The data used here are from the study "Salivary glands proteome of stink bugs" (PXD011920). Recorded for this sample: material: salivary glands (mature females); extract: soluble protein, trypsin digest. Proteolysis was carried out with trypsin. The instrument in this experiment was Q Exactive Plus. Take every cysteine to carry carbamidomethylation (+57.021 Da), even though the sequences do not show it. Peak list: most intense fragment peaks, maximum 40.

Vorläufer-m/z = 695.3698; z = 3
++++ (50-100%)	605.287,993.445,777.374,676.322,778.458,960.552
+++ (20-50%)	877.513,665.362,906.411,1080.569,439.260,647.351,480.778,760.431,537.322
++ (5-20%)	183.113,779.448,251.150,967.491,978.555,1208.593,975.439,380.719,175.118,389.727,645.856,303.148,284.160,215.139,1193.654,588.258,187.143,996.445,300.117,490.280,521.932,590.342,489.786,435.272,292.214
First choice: HLALETIVTLSETAPAMMR (prob. 99%)
Modified residues: none
Molecular formula: C90H154N24O28S2
Calculated mass: 2083.0806 Da
Mass error: +3.3 ppm
Matched intensity: 78%
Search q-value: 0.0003
Stretches of unproven order: H1-L2, A3-L4, E5-T6, P15-M18
Fragment ions:
y5	605.287
y9	993.445
y7	777.374
y6	676.322
b9-H2O	960.552
b8	877.513
b6	665.362
y8	906.411
b8^2	439.260
b6-H2O	647.351
b9-H2O^2	480.778
b7-H2O	760.431
b10-H2O^2	537.322
b2	251.150
b9	978.555
y9-H2O	975.439
b7-H2O^2	380.719
y1	175.118
b7^2	389.727
y5^2	303.148
int. TI	215.139
y5-NH3	588.258
int. TI-CO	187.143
b9^2	489.786
b4	435.272